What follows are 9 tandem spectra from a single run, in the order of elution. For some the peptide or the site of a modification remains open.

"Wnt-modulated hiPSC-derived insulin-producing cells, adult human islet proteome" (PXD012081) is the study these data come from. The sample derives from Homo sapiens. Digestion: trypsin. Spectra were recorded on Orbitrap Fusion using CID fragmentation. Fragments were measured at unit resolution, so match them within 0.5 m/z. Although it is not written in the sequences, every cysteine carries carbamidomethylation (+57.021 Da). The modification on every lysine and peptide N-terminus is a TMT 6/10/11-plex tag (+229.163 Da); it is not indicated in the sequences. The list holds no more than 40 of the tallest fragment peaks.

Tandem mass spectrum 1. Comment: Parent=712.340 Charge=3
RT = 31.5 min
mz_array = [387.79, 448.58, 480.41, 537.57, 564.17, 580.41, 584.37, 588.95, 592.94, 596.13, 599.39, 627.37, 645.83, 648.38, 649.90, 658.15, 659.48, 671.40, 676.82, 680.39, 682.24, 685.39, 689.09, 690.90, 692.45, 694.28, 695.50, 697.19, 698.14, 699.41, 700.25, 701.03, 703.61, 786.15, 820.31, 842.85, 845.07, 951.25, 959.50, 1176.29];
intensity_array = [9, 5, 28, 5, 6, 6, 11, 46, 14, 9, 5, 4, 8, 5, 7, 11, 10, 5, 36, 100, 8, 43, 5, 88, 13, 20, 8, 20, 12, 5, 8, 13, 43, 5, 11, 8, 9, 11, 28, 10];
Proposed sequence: HMIM[Dioxidation]ANPQMQQLM[Oxidation]ER 50% / HM[Dioxidation]IMANPQMQQLM[Oxidation]ER 40%
Peak identities (first sequence): y4 (564.17) | y5 (692.45) | y6 (820.31) | y7 (951.25) | y9 (1176.29) | y9²⁺ (588.95) | y10²⁺ (645.83) | b4²⁺ (387.79) | b5 (845.07) | b6 (959.50) | b6²⁺ (480.41) | b8²⁺ (592.94) | b9²⁺ (658.15) | b11²⁺ (786.15) | b12²⁺ (842.85)

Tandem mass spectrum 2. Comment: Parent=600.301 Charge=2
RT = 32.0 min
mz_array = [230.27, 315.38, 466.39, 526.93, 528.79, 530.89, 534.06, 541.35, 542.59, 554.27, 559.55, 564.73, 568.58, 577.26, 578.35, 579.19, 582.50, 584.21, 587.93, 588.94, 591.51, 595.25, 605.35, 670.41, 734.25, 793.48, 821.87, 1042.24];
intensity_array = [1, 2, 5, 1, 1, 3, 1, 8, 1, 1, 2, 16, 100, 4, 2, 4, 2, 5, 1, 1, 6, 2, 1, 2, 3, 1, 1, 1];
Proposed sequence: M[Oxidation]EVEQYR 30% / IM[Oxidation]DEFGSR 20%
Peak identities (first sequence): y3 (466.39) | y4 (595.25) | b4 (734.25) | parent-H2O²⁺ (591.51)

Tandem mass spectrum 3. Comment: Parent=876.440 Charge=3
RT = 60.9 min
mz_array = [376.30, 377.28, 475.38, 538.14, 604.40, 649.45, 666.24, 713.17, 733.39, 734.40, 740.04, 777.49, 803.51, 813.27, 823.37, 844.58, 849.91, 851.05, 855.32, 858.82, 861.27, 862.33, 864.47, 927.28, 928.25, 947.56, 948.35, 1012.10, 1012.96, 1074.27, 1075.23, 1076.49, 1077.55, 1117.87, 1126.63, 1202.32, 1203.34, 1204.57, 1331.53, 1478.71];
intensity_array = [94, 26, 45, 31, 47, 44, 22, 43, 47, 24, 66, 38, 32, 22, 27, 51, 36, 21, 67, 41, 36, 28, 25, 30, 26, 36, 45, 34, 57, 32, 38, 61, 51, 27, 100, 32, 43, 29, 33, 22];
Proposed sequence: VINQENFQQ[Deamidated]M[Oxidation]CQQEEVK 40% / VINQENFQQM[Oxidation]CQQEEVK picked at isotope +1 20% / VINQENFQ[Deamidated]QM[Oxidation]CQQEEVK 15% / VINQEN[Deamidated]FQQM[Oxidation]CQQEEVK 10%
Peak identities (first sequence): y1 (376.30) | y2 (475.38) | y3 (604.40) | y4 (733.39) | y5 (861.27) | y9²⁺ (713.17) | y10²⁺ (777.49) | b5 (813.27) | b6 (927.28) | b9 (1331.53) | b10 (1478.71) | b10²⁺ (740.04) | b13²⁺ (948.35) | b16²⁺ (1126.63) | b9²⁺ or b4-H2O (666.24) | b16-H2O²⁺ or b16-NH3²⁺ (1117.87) | y1+i (377.28) | y4+i (734.40)

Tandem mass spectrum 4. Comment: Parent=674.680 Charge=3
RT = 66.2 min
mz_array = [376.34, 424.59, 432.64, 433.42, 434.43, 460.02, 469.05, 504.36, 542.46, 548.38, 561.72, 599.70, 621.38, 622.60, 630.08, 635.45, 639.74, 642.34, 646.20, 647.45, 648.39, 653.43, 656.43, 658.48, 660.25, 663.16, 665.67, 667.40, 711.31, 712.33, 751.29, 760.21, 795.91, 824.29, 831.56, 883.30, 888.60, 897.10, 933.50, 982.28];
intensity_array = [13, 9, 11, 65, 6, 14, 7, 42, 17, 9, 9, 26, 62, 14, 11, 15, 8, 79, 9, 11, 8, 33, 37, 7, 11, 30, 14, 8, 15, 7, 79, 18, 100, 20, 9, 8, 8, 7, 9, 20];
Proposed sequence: LHSNPSAFNIYCNVR picked at isotope +1 90% / LHSNPSAFN[Deamidated]IYCNVR 5%
Modified residues: only the fixed ones
Peak identities (first sequence): y4 (548.38) | y5 (711.31) | y6 (824.29) | b6²⁺ (433.42) | b7²⁺ (469.05) | b8²⁺ (542.46) | b9²⁺ (599.70) | y5+i (712.33)

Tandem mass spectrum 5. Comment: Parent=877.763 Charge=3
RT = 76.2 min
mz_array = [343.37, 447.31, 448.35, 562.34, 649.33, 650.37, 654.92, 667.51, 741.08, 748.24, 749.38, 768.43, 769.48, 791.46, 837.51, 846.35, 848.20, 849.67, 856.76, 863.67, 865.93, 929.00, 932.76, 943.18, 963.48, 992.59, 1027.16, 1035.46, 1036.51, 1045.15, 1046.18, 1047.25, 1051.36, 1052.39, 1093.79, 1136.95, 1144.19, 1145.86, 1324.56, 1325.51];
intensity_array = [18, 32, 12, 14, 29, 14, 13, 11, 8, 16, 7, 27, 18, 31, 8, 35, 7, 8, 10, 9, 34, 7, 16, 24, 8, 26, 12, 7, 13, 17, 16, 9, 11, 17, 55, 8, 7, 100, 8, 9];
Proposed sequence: IPQVTPADSGEYVCHVSN[Deamidated]GAGSR 95%
Modified residues: deamidation on N18
Peak identities: y5 (447.31) | y6 (562.34) | y7 (649.33) | y8 (748.24) | y16²⁺ (848.20) | y18²⁺ (932.76) | b1 (343.37) | b4 (667.51) | b5 (768.43) | b11 (1324.56) | b17²⁺ (1035.46) | a6 (837.51) | y5+i (448.35) | y7+i (650.37) | y8+i (749.38)

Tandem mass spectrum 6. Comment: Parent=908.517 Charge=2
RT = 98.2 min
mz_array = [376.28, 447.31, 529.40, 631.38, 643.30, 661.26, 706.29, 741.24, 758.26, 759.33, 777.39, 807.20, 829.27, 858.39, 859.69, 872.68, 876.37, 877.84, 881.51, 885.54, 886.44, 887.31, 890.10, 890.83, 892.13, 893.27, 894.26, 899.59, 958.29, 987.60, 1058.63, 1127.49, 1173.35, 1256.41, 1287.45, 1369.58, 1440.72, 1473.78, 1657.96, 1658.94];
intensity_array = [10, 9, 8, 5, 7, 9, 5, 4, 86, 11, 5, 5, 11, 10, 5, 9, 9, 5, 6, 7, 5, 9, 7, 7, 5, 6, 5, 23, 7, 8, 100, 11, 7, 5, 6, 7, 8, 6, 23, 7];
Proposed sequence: LGENN[Deamidated]AELNALAK 99%
Modified residues: deamidation on N5
Peak identities: y1 (376.28) | y2 (447.31) | y4 (631.38) | y6 (858.39) | y7 (987.60) | y8 (1058.63) | y12 (1473.78) | b3 (529.40) | b4 (643.30) | b5 (758.26) | b6 (829.27) | b7 (958.29) | b10 (1256.41) | b11 (1369.58) | b12 (1440.72) | b5-NH3 (741.24) | parent-H2O²⁺ (899.59) | b5+i (759.33)

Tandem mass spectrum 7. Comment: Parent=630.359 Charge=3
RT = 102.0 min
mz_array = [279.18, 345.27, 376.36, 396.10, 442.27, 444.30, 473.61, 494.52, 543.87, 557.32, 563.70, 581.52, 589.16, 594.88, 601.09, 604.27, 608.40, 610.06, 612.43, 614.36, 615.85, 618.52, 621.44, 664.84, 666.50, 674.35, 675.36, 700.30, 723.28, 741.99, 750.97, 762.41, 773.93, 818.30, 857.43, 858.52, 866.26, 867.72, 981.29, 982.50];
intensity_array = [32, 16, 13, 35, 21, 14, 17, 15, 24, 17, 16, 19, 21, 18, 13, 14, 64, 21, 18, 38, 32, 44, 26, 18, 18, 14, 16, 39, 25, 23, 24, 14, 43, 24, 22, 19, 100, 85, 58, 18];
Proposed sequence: QLGM[Oxidation]SPSQSGLLVGIR picked at isotope +1 75%
Peak identities: y3 (345.27) | y4 (444.30) | y5 (557.32) | y5²⁺ (279.18) | y11²⁺ (563.70) | b4 (675.36) | b5 (762.41) | b9²⁺ (581.52) | b10²⁺ (610.06) | b11²⁺ (666.50) | b12²⁺ (723.28) | b15²⁺ (857.43) | b10-H2O²⁺ (601.09)

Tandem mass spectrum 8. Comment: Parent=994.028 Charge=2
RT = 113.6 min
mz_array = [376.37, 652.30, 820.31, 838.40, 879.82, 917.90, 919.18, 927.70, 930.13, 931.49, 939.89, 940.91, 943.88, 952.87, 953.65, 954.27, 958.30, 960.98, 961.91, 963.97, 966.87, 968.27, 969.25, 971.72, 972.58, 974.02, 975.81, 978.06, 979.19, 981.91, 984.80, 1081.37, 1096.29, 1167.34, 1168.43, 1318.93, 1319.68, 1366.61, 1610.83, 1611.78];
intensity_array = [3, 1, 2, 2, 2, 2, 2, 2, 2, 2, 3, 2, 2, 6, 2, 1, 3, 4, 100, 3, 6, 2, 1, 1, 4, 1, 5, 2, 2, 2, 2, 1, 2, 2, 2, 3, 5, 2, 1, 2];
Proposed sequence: M[Oxidation]MLAQAQESVFEK picked at isotope +1 25% / M[Oxidation]MLAQAQ[Deamidated]ESVFEK 10% / MM[Oxidation]LAQAQESVFEK picked at isotope +1 5%
Peak identities (first sequence): y1 (376.37)

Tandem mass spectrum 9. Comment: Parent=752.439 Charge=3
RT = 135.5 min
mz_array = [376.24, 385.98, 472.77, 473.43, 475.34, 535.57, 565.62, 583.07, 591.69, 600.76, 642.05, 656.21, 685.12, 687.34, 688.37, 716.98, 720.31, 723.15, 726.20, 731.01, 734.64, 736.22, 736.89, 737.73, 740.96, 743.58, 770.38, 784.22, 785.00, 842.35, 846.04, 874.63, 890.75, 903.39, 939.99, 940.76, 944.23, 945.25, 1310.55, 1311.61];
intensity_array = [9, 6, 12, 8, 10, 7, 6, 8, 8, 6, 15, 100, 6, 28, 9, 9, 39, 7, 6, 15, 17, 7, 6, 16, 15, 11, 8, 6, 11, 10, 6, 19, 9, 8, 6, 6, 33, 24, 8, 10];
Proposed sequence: VRLGDVISIQPCPDVK picked at isotope +1 85%
Modified residues: only the fixed ones
Peak identities: y1 (376.24) | y2 (475.34) | y4 (687.34) | y6 (944.23) | y6²⁺ (472.77) | b5 (770.38) | b5²⁺ (385.98) | b8²⁺ (535.57) | b9²⁺ (591.69) | b10 (1310.55) | b10²⁺ (656.21) | b12²⁺ (784.22) | b14²⁺ (890.75) | b15²⁺ (939.99) | y4+i (688.37) | y6+i (945.25)